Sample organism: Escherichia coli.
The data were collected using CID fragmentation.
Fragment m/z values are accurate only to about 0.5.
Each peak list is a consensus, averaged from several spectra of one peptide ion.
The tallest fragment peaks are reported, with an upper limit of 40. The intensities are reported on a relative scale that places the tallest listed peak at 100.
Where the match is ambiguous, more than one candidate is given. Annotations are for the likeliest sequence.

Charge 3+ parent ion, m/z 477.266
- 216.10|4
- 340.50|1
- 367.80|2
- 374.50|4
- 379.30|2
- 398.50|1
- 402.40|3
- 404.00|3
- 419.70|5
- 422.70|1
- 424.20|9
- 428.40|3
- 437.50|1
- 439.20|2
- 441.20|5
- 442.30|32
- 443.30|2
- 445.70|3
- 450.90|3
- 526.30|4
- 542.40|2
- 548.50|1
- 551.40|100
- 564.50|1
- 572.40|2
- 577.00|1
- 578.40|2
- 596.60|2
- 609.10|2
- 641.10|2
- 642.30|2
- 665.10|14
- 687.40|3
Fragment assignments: 216.10 (b3) | 424.20 (b5-H2O or y7++) | 442.30 (b5) | 443.30 (b5 M+1) | 526.30 (b11++) | 551.40 (y10++) | 642.30 (b13++) | 665.10 (y13++)
Best match: TGGILAAPVRDTMK (firm)
Chemical formula: C61H108N18O19S
Calculated mass: 1428.7759 Da
Share of listed intensity explained: 74%
Species: Escherichia coli